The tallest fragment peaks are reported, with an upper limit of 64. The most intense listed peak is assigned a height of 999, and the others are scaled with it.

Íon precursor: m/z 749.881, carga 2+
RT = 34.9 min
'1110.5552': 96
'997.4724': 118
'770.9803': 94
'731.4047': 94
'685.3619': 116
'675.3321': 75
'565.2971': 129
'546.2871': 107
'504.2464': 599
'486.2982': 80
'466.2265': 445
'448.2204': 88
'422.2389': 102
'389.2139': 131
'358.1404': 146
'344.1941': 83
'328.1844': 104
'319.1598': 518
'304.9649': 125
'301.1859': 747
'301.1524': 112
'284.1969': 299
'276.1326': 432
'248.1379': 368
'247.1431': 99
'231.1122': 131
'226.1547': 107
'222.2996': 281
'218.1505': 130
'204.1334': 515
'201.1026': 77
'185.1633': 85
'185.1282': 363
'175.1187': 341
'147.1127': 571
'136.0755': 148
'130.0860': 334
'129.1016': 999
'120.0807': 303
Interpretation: QFILANHEGSTPGK (0.99)
Monoisotopic mass: 1497.7576 Da; Cleavages seen: 8 of 13; Observed mass: 1497.747 Da
Ion assignments: 120.0807 (F immonium); 129.1016 (y1-H2O); 130.0860 (y1-NH3); 147.1127 (y1); 204.1334 (y2); 248.1379 (a2); 276.1326 (b2); 301.1859 (y3); 389.2139 (b3); 546.2871 (y6); 675.3321 (y7); 997.4724 (y10); 1110.5552 (y11)

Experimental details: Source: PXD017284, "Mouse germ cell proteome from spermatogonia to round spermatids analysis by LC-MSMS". The biological source of the sample is Mus musculus. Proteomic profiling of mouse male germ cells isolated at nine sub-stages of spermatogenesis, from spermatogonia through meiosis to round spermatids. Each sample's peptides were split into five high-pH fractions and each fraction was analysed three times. Sample details: material: male germ cells; fraction: fraction 2. The proteins were cleaved with trypsin. Tandem mass spectra were obtained on Q Exactive HF by means of HCD fragmentation.